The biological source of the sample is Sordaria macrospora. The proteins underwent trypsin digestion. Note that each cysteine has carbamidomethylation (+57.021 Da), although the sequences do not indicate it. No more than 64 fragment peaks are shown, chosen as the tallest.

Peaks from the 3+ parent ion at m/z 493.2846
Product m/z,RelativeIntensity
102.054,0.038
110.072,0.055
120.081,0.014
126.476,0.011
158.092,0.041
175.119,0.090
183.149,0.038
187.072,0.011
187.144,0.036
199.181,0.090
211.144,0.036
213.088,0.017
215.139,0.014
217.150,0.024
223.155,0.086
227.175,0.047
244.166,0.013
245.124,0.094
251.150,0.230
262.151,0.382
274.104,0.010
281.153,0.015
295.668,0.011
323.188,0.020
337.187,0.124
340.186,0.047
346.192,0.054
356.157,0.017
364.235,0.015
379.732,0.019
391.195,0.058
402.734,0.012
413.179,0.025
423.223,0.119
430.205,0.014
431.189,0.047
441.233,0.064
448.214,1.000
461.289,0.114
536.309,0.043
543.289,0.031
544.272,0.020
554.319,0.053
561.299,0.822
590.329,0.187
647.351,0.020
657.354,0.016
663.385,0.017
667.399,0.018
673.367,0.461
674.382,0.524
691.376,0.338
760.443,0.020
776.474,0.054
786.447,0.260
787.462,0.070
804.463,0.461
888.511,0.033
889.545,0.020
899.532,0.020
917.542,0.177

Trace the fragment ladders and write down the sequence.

For the precursor at m/z 493.2846 in charge state 3+, the neutral mass is 1476.832 Da.

The y ladder begins at 19.018 (water plus a proton) and is read from the C-terminus:
y1 175.119: +156.101 = R
y2 262.151: +87.032 = S
y3 391.195: +129.044 = E
y4 448.214: +57.019 = G
y5 561.299: +113.085 = L/I
y6 674.382: +113.083 = L/I
y7 787.462: +113.080 = L/I
y8 888.511: +101.049 = T
Difference between MH+ and the last y ion: 589.33 = an unread stretch

From the N-terminus, the b series, with one proton (1.007) as its origin:
b2 251.150: +250.143 = a gap that may be H + L/I (this step gives no order)
b4 461.289: +210.139 = a gap that may be L/I + P (this step gives no order)
b5 590.329: +129.040 = E
b6 691.376: +101.047 = T
b7 804.463: +113.087 = L/I
b8 917.542: +113.079 = L/I

Reading, N- to C-terminus: <250.143><210.139>ETLLLGESR (unresolved stretches are given as masses). I and L are not distinguished.

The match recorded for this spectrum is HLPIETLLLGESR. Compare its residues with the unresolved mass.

The gap of 250.143 is HL, calculated 250.143.
The gap of 210.139 is PI, calculated 210.137.
Its calculated mass is 1476.830 Da, and the precursor gives 1476.832.

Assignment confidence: firm
Peak labels: {"102.054": "Imm-E", "110.072": "Imm-H", "158.092": "y1-NH3", "175.119": "y1", "183.149": "internal LP-CO", "187.072": "internal GE", "187.144": "internal TL-CO", "199.181": "internal LL-CO", "211.144": "internal LP", "215.139": "internal TL", "223.155": "a2", "227.175": "internal LL", "245.124": "y2-NH3", "251.150": "b2", "262.151": "y2", "274.104": "internal GES", "281.153": "y5^2", "295.668": "b5^2", "337.187": "b6-H2O^2", "340.186": "internal PIE", "346.192": "b6^2", "391.195": "y3", "402.734": "b7^2", "430.205": "y4-H2O", "431.189": "y4-NH3", "441.233": "internal PIET", "448.214": "y4", "461.289": "b4", "543.289": "y5-H2O", "544.272": "y5-NH3", "554.319": "internal PIETL", "561.299": "y5", "590.329": "b5", "657.354": "y6-NH3", "663.385": "a6", "667.399": "internal PIETLL", "673.367": "b6-H2O", "674.382": "y6", "691.376": "b6", "786.447": "b7-H2O", "787.462": "y7", "804.463": "b7", "888.511": "y8", "889.545": "a8", "899.532": "b8-H2O", "917.542": "b8"}